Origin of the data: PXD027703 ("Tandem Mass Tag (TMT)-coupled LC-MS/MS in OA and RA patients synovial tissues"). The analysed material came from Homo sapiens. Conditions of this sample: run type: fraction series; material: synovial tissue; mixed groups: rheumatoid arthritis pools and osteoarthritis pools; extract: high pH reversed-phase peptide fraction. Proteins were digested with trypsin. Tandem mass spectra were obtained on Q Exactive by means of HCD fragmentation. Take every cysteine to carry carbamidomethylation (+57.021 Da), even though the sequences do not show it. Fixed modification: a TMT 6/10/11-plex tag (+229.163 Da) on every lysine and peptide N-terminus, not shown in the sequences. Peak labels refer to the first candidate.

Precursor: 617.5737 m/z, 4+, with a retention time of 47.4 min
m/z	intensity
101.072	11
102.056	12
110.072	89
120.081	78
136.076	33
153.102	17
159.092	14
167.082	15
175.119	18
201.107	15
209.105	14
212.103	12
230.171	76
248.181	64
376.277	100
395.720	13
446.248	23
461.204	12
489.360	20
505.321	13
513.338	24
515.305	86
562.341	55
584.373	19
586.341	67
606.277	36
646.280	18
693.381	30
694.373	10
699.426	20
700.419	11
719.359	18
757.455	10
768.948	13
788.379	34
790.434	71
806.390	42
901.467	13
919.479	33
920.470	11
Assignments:
y1 +K: 376.28
y2 +E: 505.32
y3 +G: 562.34
y4 +M: 693.38
y5 +P: 790.43
y5²⁺: 395.72
b2 +TD: 446.25
b3 +C: 606.28
b4 +L: 719.36
b5 +S: 806.39
b6 +L: 919.48
b5-H2O: 788.38
b6-H2O: 901.47
PSFE internal: 461.20
PSFENA internal: 646.28
imm. E: 102.06
imm. F: 120.08
intact tag: 230.17
Proposed peptides:
- TDCLSLPSFENAIPMGEK (very strong, 99%)
Molecular formula: C102[13C]8H177N23[15N]2O34S2; Monoisotopic mass: 2466.2540 Da; Precursor mass error: +4.7 ppm; Cleavages seen: 10 of 17; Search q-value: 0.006; Species: Homo sapiens